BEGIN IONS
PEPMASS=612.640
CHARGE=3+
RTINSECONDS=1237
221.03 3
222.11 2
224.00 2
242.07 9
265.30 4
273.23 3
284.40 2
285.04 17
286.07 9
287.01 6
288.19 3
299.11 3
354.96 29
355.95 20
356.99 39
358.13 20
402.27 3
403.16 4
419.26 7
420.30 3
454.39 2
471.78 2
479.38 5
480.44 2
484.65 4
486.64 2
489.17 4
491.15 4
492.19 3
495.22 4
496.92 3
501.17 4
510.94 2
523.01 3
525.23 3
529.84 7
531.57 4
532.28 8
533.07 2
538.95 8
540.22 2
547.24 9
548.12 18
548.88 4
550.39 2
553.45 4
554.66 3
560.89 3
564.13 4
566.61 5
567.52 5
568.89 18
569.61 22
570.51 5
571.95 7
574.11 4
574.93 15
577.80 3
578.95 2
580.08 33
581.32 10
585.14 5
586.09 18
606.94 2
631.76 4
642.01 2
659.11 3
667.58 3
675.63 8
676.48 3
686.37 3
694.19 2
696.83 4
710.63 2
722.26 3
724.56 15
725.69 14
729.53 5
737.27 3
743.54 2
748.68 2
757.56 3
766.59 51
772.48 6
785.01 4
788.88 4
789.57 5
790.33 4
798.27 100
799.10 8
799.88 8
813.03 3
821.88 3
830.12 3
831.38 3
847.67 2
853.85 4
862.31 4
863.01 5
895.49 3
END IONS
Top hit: IQM(ox)NQSEGKEKQPFR, probability 99%
PTMs: oxidation on M3
Theoretical neutral mass: 1834.8996 Da
Bonds covered: 5 of 14
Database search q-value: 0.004
Observed mass: 1834.898 Da
Annotation: b(2) (242.07); y(3) (419.26); y(4) (547.24); y(14)+++ (574.93); y(12)++ (724.56); y(13)++ (798.27)

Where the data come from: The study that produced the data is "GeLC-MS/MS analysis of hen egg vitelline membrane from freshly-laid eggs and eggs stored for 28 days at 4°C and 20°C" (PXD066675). Material from Gallus gallus was analysed. Conditions of this sample: strain: Lohmann Tradition laying hens; material: egg vitelline membrane; time: 0 days (freshly laid); treatment: none (freshly laid). Proteins were cut into peptides with trypsin. Acquisition was done on LTQ Orbitrap Velos. Fragment m/z values are accurate only to about 0.5.